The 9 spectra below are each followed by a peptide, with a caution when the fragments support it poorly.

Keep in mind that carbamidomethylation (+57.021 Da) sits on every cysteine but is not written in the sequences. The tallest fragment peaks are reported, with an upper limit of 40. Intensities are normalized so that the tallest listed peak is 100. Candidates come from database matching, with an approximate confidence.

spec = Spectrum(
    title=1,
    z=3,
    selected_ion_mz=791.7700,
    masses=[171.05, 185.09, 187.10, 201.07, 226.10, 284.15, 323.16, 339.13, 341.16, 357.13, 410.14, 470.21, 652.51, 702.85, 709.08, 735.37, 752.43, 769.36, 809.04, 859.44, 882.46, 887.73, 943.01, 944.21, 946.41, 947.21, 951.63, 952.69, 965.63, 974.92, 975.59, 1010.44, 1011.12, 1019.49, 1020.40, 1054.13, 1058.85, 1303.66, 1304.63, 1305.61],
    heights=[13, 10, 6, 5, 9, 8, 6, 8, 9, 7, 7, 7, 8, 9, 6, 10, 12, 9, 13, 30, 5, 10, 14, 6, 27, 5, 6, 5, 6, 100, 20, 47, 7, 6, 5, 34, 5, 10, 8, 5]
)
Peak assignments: 226.10 -> y2 +AK[+8.0142] | 339.13 -> y3 +I | 470.21 -> y4 +M | 769.36 -> y7 +LAD | 882.46 -> y8 +I | 1019.49 -> y9 +H | 1303.66 -> y12 +GVQ | 652.51 -> y12++ | 709.08 -> y13++ +I | 887.73 -> y16++ +DIE | 951.63 -> y17++ +Q | 1058.85 -> y19++ +TL | 735.37 -> y20+++ +S | 171.05 -> b2 +GL | 859.44 -> b16++ | 752.43 -> y7-NH3 | 341.16 -> b4-H2O | 943.01 -> y17-NH3++ or y17-H2O++ | 1304.63 -> y12 iso1
Top candidate: GLSTLQDIEIGVQHILADMIAK[+8.0142] - confident
Modifications: a heavy SILAC label on K22
Formula: C98[13C]6H177N25[15N]2O33S
Precursor error: +0.7 ppm
From protein: S1 RNA-binding domain-containing protein 1 (SRBD1, Q8N5C6)
Taxon: Homo sapiens
Stretches of unproven order: G1-L2, T4-L5, D7-E9, G11-Q13, A17-D18, A21-K22

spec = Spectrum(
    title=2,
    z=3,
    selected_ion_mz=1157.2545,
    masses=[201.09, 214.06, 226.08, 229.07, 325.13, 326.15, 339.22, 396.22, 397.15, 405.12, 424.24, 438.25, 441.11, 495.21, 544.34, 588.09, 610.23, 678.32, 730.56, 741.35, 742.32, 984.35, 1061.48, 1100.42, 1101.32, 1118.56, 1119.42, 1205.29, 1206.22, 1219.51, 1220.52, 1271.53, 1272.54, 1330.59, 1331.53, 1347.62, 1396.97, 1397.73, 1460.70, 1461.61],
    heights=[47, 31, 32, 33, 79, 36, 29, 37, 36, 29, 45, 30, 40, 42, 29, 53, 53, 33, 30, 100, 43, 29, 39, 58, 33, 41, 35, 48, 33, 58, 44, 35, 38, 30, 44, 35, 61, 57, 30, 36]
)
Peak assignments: -
Top candidate: unassigned

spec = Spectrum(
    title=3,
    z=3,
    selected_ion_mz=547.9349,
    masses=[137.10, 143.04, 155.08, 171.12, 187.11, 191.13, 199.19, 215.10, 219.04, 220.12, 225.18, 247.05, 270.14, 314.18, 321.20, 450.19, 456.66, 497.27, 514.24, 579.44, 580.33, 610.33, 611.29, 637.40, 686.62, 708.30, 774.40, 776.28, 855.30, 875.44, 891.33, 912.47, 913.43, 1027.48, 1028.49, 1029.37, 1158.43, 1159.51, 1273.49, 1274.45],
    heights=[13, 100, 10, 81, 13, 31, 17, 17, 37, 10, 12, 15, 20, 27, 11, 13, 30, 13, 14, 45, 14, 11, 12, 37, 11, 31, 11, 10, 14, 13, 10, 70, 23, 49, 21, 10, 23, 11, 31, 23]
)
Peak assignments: 155.08 -> y1 +K[+8.0142] | 321.20 -> y2 +R[+10.0083] | 450.19 -> y3 +E | 708.30 -> y5 +EE | 855.30 -> y6 +F | 912.47 -> y7 +G | 456.66 -> y7++ | 1027.48 -> y8 +D | 514.24 -> y8++ | 1158.43 -> y9 +M | 1273.49 -> y10 +D | 637.40 -> y10++ | 686.62 -> y11++ +V | 171.12 -> b2 +GL | 270.14 -> b3 +V | 137.10 -> y1-H2O | 143.04 -> a2 | 579.44 -> y4 or y9++ | 913.43 -> y7 iso1 | 1028.49 -> y8 iso1 | 1159.51 -> y9 iso1 | 1274.45 -> y10 iso1
Top candidate: GLVVDMDGFEEER[+10.0083]K[+8.0142] - confident
Modifications: a heavy SILAC label on R13 and a heavy SILAC label on K14
Formula: C57[13C]12H110N12[15N]6O25S
Precursor error: -0.4 ppm
From protein: Alanine--tRNA ligase, cytoplasmic (AARS1, P49588)
Taxon: Homo sapiens
Stretches of unproven order: G1-L2

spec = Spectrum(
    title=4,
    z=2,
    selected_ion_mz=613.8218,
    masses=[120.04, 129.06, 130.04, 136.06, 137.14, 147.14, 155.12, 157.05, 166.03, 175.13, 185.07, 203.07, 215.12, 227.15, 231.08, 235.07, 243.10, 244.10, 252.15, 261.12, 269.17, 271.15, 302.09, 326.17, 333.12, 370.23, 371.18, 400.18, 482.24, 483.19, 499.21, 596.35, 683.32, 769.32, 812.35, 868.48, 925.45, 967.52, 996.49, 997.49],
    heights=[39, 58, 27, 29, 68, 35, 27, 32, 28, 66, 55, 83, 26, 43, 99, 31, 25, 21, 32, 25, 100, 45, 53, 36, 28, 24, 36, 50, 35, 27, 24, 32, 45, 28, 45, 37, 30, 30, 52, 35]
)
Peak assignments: 155.12 -> y1 +K[+8.0142] | 371.18 -> y3 +SE | 499.21 -> y4 +Q | 683.32 -> y6 +AL | 812.35 -> y7 +E | 925.45 -> y8 +L | 996.49 -> y9 +A | 231.08 -> b2 +TE | 302.09 -> b3 +A | 137.14 -> y1-H2O | 333.12 -> y6-H2O++ | 203.07 -> a2 | 997.49 -> y9 iso1
Top candidate: TEALEALQSEK[+8.0142] - confident
Modifications: a heavy SILAC label on K11
Formula: C45[13C]6H87N11[15N]2O21
Precursor error: +0.7 ppm
From protein: Golgin subfamily A member 5 (GOLGA5, Q8TBA6)
Taxon: Homo sapiens
Stretches of unproven order: T1-E2, A6-L7, S9-E10

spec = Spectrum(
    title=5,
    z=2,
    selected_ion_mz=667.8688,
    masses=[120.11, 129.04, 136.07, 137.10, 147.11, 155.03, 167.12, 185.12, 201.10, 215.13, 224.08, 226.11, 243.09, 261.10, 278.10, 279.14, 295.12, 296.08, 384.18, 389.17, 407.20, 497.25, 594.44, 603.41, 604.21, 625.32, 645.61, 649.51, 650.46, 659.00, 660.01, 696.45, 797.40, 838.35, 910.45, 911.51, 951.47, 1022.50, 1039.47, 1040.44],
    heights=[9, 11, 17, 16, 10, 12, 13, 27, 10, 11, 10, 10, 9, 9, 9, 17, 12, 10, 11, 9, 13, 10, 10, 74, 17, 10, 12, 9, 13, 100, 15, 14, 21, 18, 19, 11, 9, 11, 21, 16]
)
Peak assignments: 185.12 -> y1 +R[+10.0083] | 384.18 -> y4 +AAG | 497.25 -> y5 +I | 625.32 -> y6 +Q | 696.45 -> y7 +A | 797.40 -> y8 +T | 910.45 -> y9 +L | 1039.47 -> y10 +E | 603.41 -> y11++ +R[+10.0083] | 838.35 -> b7 | 951.47 -> b8 +I | 1022.50 -> b9 +A | 167.12 -> y1-H2O | 224.08 -> y2-H2O | 295.12 -> y3-H2O | 278.10 -> b2-H2O | 279.14 -> b2-NH3 | 407.20 -> b3-H2O | 659.00 -> precursor-H2O++ | 911.51 -> y9 iso1 | 1040.44 -> y10 iso1
Top candidate: ER[+10.0083]ELTAQIAAGR[+10.0083] - confident
Modifications: a heavy SILAC label on R2 and a heavy SILAC label on R12
Formula: C42[13C]12H95N11[15N]8O19
Precursor error: +1.0 ppm
From protein: ATP-binding cassette sub-family F member 3 (ABCF3, Q9NUQ8)
Taxon: Homo sapiens
Stretches of unproven order: A10-G11

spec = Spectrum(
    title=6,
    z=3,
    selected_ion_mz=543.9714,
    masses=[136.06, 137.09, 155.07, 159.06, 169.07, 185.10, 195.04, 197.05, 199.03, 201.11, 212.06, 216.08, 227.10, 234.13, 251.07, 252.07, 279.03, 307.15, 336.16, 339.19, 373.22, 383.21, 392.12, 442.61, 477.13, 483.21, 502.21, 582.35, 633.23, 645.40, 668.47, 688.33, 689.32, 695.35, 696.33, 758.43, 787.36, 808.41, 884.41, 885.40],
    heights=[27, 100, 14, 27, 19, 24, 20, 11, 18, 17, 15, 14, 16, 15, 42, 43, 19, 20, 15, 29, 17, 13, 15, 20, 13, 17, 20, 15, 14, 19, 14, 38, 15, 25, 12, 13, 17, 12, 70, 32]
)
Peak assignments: 155.07 -> y1 +K[+8.0142] | 252.07 -> y2 +P | 339.19 -> y3 +S | 502.21 -> y4 +Y | 688.33 -> y5 +W | 787.36 -> y6 +V | 884.41 -> y7 +P | 442.61 -> y7++ | 645.40 -> y11++ | 758.43 -> y13++ +PE | 212.06 -> b2 +NP | 137.09 -> y1-H2O | 234.13 -> y2-H2O | 195.04 -> b2-NH3 | 136.06 -> immonium Y | 159.06 -> immonium W | 689.32 -> y5 iso1 | 885.40 -> y7 iso1
Top candidate: NPEVGLK[+8.0142]PVWYSPK[+8.0142] - confident
Modifications: a heavy SILAC label on K7 and a heavy SILAC label on K14
Formula: C65[13C]12H116N14[15N]4O20
Precursor error: +1.6 ppm
From protein: Bifunctional glutamate/proline--tRNA ligase (EPRS1, P07814)
Taxon: Homo sapiens
Stretches of unproven order: V4-K7

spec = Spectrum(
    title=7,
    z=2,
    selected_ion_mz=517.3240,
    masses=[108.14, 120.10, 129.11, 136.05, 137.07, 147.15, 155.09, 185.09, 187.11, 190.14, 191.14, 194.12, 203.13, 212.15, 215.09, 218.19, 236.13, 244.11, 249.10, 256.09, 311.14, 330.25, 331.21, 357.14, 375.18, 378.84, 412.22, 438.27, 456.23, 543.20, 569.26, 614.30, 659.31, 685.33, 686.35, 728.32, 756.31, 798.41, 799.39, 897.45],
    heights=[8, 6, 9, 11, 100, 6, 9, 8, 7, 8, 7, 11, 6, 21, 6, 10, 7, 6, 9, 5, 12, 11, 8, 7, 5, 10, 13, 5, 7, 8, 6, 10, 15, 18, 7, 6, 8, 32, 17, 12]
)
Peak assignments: 155.09 -> y1 +K[+8.0142] | 212.15 -> y2 +G | 311.14 -> y3 +V | 412.22 -> y4 +T | 543.20 -> y5 +M | 614.30 -> y6 +A | 685.33 -> y7 +A | 798.41 -> y8 +I | 897.45 -> y9 +V | 236.13 -> b2 +K[+8.0142]V | 137.07 -> y1-H2O | 194.12 -> y2-H2O | 218.19 -> b2-H2O | 686.35 -> y7 iso1 | 799.39 -> y8 iso1
Top candidate: K[+8.0142]VIAAMTVGK[+8.0142] - confident
Modifications: a heavy SILAC label on K1 and a heavy SILAC label on K10
Formula: C33[13C]12H84N8[15N]4O12S
Precursor error: -0.2 ppm
From protein: AP-2 complex subunit beta (AP2B1, P63010)
Taxon: Homo sapiens
Stretches of unproven order: none

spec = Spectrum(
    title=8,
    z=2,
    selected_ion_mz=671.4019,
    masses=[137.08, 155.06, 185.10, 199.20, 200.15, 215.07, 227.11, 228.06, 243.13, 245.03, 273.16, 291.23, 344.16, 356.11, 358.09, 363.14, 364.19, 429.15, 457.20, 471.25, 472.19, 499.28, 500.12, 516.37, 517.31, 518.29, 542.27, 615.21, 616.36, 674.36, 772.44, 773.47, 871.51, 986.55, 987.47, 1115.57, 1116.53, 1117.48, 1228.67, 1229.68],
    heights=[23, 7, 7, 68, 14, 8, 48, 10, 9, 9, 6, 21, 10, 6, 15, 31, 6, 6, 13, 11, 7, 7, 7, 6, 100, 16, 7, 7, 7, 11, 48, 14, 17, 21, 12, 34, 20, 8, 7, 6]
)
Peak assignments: 155.06 -> y1 +K[+8.0142] | 291.23 -> y2 +K[+8.0142] | 517.31 -> y4 +PE | 616.36 -> y5 +V | 772.44 -> y7 +VG | 871.51 -> y8 +V | 986.55 -> y9 +D | 1115.57 -> y10 +E | 1228.67 -> y11 +L | 227.11 -> b2 +IL | 356.11 -> b3 +E | 471.25 -> b4 +D | 137.08 -> y1-H2O | 273.16 -> y2-H2O | 499.28 -> y4-H2O | 199.20 -> a2 | 542.27 -> a5 | 518.29 -> y4 iso1 | 773.47 -> y7 iso1 | 987.47 -> y9 iso1 | 1116.53 -> y10 iso1 | 1229.68 -> y11 iso1
Top candidate: ILEDVVGVPEK[+8.0142]K[+8.0142] - confident
Modifications: a heavy SILAC label on K11 and a heavy SILAC label on K12
Formula: C48[13C]12H104N10[15N]4O19
Precursor error: +0.5 ppm
From protein: Targeting protein for Xklp2 (TPX2, Q9ULW0)
Taxon: Homo sapiens
Stretches of unproven order: V6-G7, P9-E10

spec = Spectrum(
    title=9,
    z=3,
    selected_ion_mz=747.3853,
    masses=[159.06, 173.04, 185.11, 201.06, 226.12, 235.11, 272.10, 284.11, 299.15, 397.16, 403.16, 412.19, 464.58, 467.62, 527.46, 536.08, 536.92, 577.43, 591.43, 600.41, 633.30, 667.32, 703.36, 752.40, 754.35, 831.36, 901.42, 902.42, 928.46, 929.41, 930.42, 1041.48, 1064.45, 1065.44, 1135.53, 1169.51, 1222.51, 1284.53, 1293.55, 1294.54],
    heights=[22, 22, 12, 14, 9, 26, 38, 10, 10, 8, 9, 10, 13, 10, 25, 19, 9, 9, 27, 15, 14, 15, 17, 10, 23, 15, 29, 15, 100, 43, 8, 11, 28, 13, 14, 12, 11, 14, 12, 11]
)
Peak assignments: 185.11 -> y1 +R[+10.0083] | 299.15 -> y2 +N | 412.19 -> y3 +L | 703.36 -> y5 +YQ | 831.36 -> y6 +Q | 928.46 -> y7 +P | 1041.48 -> y8 +L | 1169.51 -> y9 +Q | 1284.53 -> y10 +D | 235.11 -> b2 +HP | 633.30 -> b5 +WIV | 600.41 -> b9++ | 901.42 -> y14-H2O++ | 403.16 -> b3-H2O | 752.40 -> b6-H2O | 527.46 -> b8-H2O++ | 591.43 -> b9-H2O++ | 159.06 -> immonium W | 929.41 -> y7 iso1
Top candidate: HPWIVHWDQLPQYQLNR[+10.0083] - confident
Modifications: a heavy SILAC label on R17
Formula: C99[13C]6H148N26[15N]4O25
Precursor error: +1.2 ppm
From protein: Ribosomal protein S6 kinase alpha-3 (RPS6KA3, P51812)
Taxon: Homo sapiens
Stretches of unproven order: H1-P2, W3-V5, H6-W7, Y13-Q14

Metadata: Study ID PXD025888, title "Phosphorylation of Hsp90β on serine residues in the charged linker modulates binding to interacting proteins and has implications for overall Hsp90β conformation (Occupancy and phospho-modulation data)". Sample source (organism): Homo sapiens. Source instrument: Orbitrap Fusion. Fragment masses are of low resolution, good to about 0.5 m/z.